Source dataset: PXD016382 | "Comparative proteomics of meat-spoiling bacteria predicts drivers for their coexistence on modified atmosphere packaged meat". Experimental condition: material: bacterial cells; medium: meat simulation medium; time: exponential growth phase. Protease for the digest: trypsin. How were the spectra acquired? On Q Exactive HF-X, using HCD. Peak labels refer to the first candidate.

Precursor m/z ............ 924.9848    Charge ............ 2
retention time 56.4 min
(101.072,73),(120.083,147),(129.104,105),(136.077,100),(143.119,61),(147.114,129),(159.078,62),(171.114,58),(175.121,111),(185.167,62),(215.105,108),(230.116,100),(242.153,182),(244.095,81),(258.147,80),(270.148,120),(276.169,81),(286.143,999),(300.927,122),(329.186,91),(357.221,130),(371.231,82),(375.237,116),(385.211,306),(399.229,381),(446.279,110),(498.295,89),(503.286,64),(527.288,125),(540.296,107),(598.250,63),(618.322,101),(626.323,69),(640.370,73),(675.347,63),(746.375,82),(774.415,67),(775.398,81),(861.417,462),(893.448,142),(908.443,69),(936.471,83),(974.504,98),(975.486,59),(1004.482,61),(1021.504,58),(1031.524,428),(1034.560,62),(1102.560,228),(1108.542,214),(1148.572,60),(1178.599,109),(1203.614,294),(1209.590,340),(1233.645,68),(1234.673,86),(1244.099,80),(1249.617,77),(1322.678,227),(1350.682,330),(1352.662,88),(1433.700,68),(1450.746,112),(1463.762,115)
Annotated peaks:
y1 +K: 147.114
y4 +QLD: 503.286
y5 +D: 618.322
y6 +Q: 746.375
y7 +F: 893.448
y8 +Q: 1021.504
y9 +S: 1108.542
y10 +T: 1209.590
y11 +L: 1322.678
y12 +Q: 1450.746
b3 +ADV: 286.143
b4 +I: 399.229
b5 +Q: 527.288
b6 +L: 640.370
y1-H2O: 129.104
y3-H2O: 357.221
y8-NH3: 1004.482
y12-NH3: 1433.700
a2: 159.078
a3: 258.147
a4: 371.231
Imm-Q: 101.072
Imm-F: 120.083
Sequence: ADVIQLTSQFQDQLDK (prob. 99%)
Formula: C80H129N21O29
Monoisotopic mass: 1847.9265 Da
Precursor error: +15.4 ppm
Protein: Tyrosine-protein phosphatase (KIJ12_08770, A0A9Q3SWT8)
Position in protein: 53-68
Protein's organism: Leuconostoc gasicomitatum
Order taken from the database: A1-V3, Q13-D15
Likely co-fragmented peptide: VDAVIFTAGIGENDAVTR, charge 2, m/z 924.49; its peaks: y1 175.121, b2 215.105, y2 276.169, y3 375.237, b4 385.211, y4 446.279, b5 498.295, y6 675.347, y8 861.417, y9 974.504, y10 1031.524, y11 1102.560, y12 1203.614, y13 1350.682, y14 1463.762